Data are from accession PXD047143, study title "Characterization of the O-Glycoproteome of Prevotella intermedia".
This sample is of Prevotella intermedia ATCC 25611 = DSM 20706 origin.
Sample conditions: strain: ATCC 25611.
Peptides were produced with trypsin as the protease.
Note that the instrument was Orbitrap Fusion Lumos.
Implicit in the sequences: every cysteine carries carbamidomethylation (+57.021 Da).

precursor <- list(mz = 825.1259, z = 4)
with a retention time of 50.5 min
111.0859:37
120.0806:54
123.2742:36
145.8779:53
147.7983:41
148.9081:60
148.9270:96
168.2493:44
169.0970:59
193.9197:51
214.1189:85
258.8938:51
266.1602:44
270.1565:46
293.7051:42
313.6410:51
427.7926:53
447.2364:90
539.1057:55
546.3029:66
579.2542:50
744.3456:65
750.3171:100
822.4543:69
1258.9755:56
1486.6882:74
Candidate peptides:
1) VNPNDTDVHVDYVDEVGDSFEEYIVYHK - 60%
Peaks accounted for: 120.0806 (immonium F) | 214.1189 (b2) | 266.1602 (y2-18) | 447.2364 (y3) | 546.3029 (y4) | 822.4543 (y6) | 1486.6882 (y12)